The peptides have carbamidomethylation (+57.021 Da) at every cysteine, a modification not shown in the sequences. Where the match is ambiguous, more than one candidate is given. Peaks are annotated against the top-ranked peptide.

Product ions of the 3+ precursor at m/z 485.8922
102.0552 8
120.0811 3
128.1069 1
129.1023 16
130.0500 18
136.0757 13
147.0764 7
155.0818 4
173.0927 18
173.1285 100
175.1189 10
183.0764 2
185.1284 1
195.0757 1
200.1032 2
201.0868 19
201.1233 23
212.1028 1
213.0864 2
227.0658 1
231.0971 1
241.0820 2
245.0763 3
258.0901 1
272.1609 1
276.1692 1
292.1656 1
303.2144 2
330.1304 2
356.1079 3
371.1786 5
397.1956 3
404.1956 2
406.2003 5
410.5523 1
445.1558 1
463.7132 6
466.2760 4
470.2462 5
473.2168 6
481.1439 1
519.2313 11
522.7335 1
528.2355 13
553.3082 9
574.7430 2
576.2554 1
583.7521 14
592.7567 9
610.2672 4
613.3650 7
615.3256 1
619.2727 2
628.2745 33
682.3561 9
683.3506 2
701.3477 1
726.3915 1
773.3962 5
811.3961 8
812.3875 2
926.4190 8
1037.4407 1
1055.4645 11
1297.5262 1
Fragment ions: immonium E at 102.06 | immonium Y at 136.08 | internal AE-CO at 173.09 | a2 at 173.13 | y1 at 175.12 | internal AE-H2O at 183.08 | internal LA at 185.13 | internal AE at 201.09 | b2 at 201.12 | internal ED-H2O at 227.07 | internal ED at 245.08 | b3 at 272.16 | internal YK at 292.17 | y2 at 303.21 | internal AEE at 330.13 | y6-H2O++ at 397.20 | y6++ at 406.20 | internal AEED at 445.16 | y7++ at 463.71 | y3 at 466.28 | y8-H2O++ at 519.23 | y8++ at 528.24 | y4 at 553.31 | y9-H2O++ at 583.75 | y9++ at 592.76 | y10-H2O++ at 619.27 | y10++ at 628.27 | y5 at 682.36 | y6 at 811.40 | y7 at 926.42 | y8 at 1055.46
Possible identities:
1. SLAEEDEESYKR, probability 99%
Modified residues: none
Theoretical neutral mass: 1454.6525 Da
Mass error: +1.5 ppm
Bond coverage: 10 of 11
From protein: Large ribosomal subunit protein uL18 (NEMVEDRAFT_v1g179973, A7RMX8)
Position in protein: 210-221
Species: Nematostella vectensis
Observed mass: 1454.655 Da

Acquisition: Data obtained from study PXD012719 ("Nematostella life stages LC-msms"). The specimen is from Nematostella vectensis. The protein sample was treated with trypsin for digestion. MS instrument: Q Exactive | fragmentation: HCD.